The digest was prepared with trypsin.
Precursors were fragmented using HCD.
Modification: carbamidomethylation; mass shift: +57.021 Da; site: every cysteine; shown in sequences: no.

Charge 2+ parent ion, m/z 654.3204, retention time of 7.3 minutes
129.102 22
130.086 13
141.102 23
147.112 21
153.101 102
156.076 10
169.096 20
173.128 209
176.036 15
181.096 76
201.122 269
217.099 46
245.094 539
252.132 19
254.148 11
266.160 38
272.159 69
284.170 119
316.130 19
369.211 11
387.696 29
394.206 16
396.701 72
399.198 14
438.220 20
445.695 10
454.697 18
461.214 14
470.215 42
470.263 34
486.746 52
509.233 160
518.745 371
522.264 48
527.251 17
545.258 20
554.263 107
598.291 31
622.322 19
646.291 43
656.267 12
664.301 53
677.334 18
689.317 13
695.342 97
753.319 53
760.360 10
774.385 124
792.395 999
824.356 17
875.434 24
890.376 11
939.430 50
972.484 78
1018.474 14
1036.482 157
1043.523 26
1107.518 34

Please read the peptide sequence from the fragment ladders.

Precursor: m/z 654.3204; charge: 2+; neutral mass: 1306.626 Da.

In the y series, reading runs from the C-terminus and begins at water plus a proton (19.018):
y1 147.112: +128.094 = K
y2 284.170: +137.058 = H
y3 399.198: +115.028 = D
y4 527.251: +128.053 = Q
y5 598.291: +71.040 = A
y6 695.342: +97.051 = P
y7 792.395: +97.053 = P
y8 939.430: +147.035 = M(+15.99)
y9 1036.482: +97.052 = P
y10 1107.518: +71.036 = A
Delta mass, final y ion to intact peptide (MH+): 200.12 = a gap that could be L/I + S, or T + V

b ions read from the N-terminal end; the starting point is a proton (1.007):
b2 201.122: +200.115 = a gap that could be L/I + S, or T + V
b3 272.159: +71.037 = A
b4 369.211: +97.052 = P

Together the steps give [200.115 Da]APM(ox)PPAQDHK, with each open stretch written as its mass.

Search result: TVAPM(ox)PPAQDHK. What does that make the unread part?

- TV: calculated 200.116, observed 200.115
Peptide mass: 1306.634 Da (calculated).

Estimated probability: 0.99
Fragment ions: 147.11 y(1) | 284.17 y(2) | 399.20 y(3) | 527.25 y(4) | 598.29 y(5) | 695.34 y(6) | 792.40 y(7) | 396.70 y(7)(2+) | 939.43 y(8) | 470.22 y(8)(2+) | 1036.48 y(9) | 518.75 y(9)(2+) | 1107.52 y(10) | 554.26 y(10)(2+) | 201.12 b(2) | 272.16 b(3) | 369.21 b(4) | 129.10 y(1)-18 | 130.09 y(1)-17 | 266.16 y(2)-18 | 677.33 y(6)-18 | 774.39 y(7)-18 | 387.70 y(7)-18(2+) | 875.43 y(8)-64 | 438.22 y(8)-64(2+) | 461.21 y(8)-18(2+) | 972.48 y(9)-64 | 1018.47 y(9)-18 | 486.75 y(9)-64(2+) | 1043.52 y(10)-64 | 522.26 y(10)-64(2+) | 545.26 y(10)-18(2+) | 254.15 b(3)-18 | 173.13 a(2) | 622.32 parent-64(2+) | 141.10 int AP-28 | 169.10 int AP | 217.10 int PM(ox)-28 | 245.09 int PM(ox) | 316.13 int APM(ox) | 394.21 int PPAQ | 509.23 int PPAQD | 646.29 int PPAQDH